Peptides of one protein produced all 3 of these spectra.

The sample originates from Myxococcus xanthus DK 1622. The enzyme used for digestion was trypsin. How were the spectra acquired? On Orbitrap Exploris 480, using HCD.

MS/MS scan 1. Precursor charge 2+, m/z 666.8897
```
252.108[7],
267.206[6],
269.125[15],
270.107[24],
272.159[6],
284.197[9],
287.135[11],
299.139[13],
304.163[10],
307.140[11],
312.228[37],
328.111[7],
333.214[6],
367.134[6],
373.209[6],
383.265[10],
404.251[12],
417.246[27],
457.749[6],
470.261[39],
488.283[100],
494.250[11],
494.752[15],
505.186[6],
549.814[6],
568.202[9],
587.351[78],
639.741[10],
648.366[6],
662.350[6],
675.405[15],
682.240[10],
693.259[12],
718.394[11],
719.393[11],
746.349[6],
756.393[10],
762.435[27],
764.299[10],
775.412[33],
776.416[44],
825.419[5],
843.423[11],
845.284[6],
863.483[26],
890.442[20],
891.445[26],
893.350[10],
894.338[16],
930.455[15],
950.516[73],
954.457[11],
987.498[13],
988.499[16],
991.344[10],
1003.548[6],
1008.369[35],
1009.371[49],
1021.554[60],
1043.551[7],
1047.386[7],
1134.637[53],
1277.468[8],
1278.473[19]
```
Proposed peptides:
- VVLASTSGTIAVSK, 99%
Identified fragments: y_10 950.52, y_11 1021.55, y_12 1134.64, b_3 312.23, y_8 762.44, y_9 863.48, y_7 675.41, y_4 404.25, b_4 383.27, internal VLA 284.20, y_3 333.21, y_8-17(2+) 373.21, internal LAS 272.16, y_11-18 1003.55
Probably mixed in: YYNHDAEDPDGMVALER/3 at m/z 665.62, with y_2 304.16, y_3 417.25, y_4 488.28, y_5 587.35, b_5 693.26, y_6 718.39, b_6 764.30, y_7 775.41, y_8 890.44, y_9 987.50, b_8 1008.37, b_11 1277.47

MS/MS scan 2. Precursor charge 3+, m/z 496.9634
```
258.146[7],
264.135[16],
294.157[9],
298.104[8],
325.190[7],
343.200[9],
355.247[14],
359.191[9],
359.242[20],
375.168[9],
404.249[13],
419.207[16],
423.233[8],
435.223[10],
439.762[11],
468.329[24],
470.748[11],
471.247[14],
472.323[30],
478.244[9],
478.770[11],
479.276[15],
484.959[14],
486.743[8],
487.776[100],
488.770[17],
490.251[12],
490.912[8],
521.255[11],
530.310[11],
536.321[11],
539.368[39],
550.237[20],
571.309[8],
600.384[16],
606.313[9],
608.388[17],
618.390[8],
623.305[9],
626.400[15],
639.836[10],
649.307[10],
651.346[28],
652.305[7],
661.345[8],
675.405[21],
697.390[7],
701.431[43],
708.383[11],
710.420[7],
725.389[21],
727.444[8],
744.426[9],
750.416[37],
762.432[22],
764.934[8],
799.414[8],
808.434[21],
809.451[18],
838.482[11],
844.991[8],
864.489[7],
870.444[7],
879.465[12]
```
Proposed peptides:
- RVVLASTSGTIAVSK, 99%
Identified fragments: b_5 539.37, b_4 468.33, y_8 762.43, y_7 675.41, b_6-18 608.39, y_6-18 600.38, b_6 626.40, b_3 355.25, y_4 404.25, internal GTIA 343.20, internal SGTI 359.19, y_8-18 744.43, b_7 727.44, y_9-18(2+) 423.23, y_6 618.39, b_7-17 710.42, internal AVS 258.15

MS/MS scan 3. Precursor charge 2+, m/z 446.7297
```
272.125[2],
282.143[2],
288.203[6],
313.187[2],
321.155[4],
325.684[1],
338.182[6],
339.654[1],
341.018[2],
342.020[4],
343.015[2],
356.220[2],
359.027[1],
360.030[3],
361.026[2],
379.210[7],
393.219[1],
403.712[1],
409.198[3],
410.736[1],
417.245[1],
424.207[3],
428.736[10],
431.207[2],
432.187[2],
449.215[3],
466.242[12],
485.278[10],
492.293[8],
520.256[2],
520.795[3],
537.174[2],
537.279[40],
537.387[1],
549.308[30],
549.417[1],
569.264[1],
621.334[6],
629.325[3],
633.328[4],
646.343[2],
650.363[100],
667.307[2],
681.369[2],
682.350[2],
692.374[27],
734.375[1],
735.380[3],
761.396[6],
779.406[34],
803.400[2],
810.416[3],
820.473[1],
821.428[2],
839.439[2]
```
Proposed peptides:
- AEAELGFR, 99%
Identified fragments: y_6 692.37, y_4 492.29, y_3 379.21, y_5 621.33, b_3 272.13, y_7-18 803.40
Probably mixed in: LELAQYR/2 at m/z 446.75, with y_2 338.18, b_3 356.22, y_3 466.24, y_4 537.28, y_5 650.36, y_6 779.41

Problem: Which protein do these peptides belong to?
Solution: NAD dependent epimerase/dehydratase family protein (MXAN_1527, Q1DC44).

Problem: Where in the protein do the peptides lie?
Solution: RVVLASTSGTIAVSK (105-119), VVLASTSGTIAVSK (106-119), AEAELGFR (297-304).

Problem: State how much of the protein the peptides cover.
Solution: 23 of the 342 residues, or 7%.